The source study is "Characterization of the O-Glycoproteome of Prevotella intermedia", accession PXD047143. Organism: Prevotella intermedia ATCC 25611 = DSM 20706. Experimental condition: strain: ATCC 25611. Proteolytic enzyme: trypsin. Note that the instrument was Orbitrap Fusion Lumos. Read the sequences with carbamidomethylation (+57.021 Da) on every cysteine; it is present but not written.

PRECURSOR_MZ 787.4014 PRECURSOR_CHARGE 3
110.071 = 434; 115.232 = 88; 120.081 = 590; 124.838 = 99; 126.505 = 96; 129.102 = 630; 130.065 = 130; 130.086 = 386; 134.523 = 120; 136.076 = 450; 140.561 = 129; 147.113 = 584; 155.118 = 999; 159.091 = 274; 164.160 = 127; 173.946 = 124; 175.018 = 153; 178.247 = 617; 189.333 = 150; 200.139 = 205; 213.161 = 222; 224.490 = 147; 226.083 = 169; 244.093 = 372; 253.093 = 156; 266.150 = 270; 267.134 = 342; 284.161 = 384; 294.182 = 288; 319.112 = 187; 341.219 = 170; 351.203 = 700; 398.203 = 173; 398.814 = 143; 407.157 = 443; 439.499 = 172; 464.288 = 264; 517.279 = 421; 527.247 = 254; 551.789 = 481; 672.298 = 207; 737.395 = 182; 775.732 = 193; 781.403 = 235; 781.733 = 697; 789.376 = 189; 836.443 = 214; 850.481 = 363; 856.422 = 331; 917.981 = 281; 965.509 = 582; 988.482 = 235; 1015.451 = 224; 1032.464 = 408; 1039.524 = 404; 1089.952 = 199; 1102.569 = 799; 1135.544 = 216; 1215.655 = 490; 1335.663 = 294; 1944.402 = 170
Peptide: [+26.0157]-EKNEYVENILHDISWLGFK, highly likely
Mass error: -1.0 ppm
Explained intensity: 63%
Measured neutral mass: 2359.182 Da
Residues whose order the peaks leave open: E1-K2, Y5-V6, E7-N8, S14-W15
Fragment annotation:
110.07: H immonium
120.08: F immonium
129.10: y1-H2O
130.09: y1-NH3
136.08: Y immonium
147.11: y1
159.09: W immonium
226.08: int(NE-H2O)
244.09: int(NE)
253.09: int(HD)
266.15: b2-H2O
267.13: b2-NH3
284.16: b2
294.18: y2
341.22: int(NIL)
351.20: y3
398.20: b3
407.16: int(NEY)
464.29: y4
527.25: b4
551.79: y9++
672.30: b5-H2O
737.40: y6
781.40: p-H2O+++
781.73: p-NH3+++
789.38: b6
850.48: y7
965.51: y8
1032.46: b8
1102.57: y9
1215.66: y10